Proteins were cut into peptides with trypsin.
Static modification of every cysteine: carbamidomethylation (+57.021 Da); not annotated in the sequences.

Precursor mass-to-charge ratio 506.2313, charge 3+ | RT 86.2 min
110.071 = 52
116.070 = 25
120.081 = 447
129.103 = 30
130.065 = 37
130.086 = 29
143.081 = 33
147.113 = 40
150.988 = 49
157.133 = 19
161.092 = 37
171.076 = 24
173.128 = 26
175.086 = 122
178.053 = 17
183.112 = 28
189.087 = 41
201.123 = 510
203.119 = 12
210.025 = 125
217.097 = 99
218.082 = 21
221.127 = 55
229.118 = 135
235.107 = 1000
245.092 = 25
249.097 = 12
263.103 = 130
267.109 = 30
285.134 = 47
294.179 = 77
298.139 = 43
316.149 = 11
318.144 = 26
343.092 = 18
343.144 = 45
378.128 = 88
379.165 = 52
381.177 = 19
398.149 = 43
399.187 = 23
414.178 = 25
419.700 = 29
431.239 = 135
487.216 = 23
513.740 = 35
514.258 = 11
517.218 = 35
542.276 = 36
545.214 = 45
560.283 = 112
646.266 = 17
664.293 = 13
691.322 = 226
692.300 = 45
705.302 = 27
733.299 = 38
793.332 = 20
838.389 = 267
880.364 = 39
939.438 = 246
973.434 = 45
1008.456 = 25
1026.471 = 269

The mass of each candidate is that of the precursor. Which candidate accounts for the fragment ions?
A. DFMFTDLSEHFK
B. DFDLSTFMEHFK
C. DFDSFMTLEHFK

DFDLSTFMEHFK, labeled B.

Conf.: 99%
Peak annotations:
* 110.071 = immonium H
* 120.081 = immonium F
* 129.103 = y1-H2O
* 130.086 = y1-NH3
* 147.113 = y1
* 161.092 = internal ST-CO
* 171.076 = internal ST-H2O
* 173.128 = internal LS-CO
* 183.112 = internal LS-H2O
* 189.087 = internal ST
* 201.123 = internal LS
* 229.118 = internal DL
* 235.107 = a2
* 245.092 = b2-H2O
* 249.097 = internal EH-H2O
* 263.103 = b2
* 267.109 = internal EH
* 285.134 = internal HF
* 294.179 = y2
* 298.139 = internal DLS-H2O
* 316.149 = internal DLS
* 378.128 = b3
* 398.149 = internal MEH
* 414.178 = internal EHF
* 419.700 = y6++
* 431.239 = y3
* 513.740 = y8++
* 542.276 = y4-H2O
* 545.214 = internal FMEH
* 560.283 = y4
* 691.322 = y5
* 838.389 = y6
* 939.438 = y7
* 1008.456 = y8-H2O
* 1026.471 = y8